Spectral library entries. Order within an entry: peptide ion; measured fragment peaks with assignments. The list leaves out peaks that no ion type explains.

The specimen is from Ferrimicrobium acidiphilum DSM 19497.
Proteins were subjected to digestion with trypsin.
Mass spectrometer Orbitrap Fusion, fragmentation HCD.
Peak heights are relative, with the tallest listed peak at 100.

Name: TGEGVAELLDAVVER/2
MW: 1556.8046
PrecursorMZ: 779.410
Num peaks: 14
159.076 6 b2
244.093 5 internal GEG
345.141 12 b4
416.216 17 a5
426.202 8 b5-H2O
444.215 9 b5
573.336 14 y5
688.364 21 y6
770.398 10 parent-H2O++
801.450 31 y7
914.538 34 y8
1043.576 38 y9
1114.613 100 y10
1270.708 18 y12
Est. probability: 99%

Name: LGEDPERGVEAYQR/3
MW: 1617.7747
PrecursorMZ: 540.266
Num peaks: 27
143.118 3 a2
171.113 8 b2
175.119 1 y1
187.071 1 internal GE
245.077 1 internal ED
300.156 2 b3
302.099 2 internal GED
303.178 1 y2
415.183 4 b4
466.241 2 y3
489.760 3 y8++
534.263 1 parent-H2O+++
537.278 5 y4
554.282 1 y9++
594.297 2 y10-NH3++
602.808 68 y10++
651.810 2 y11-NH3++
660.322 21 y11++
666.320 5 y5
668.335 1 internal PERGVE
715.837 3 y12-H2O++
724.842 29 y12++
744.348 3 y13-H2O++
744.848 4 y13-H2O++ isotope
753.353 100 y13++
822.410 2 y7
854.402 1 b8
Est. probability: 99%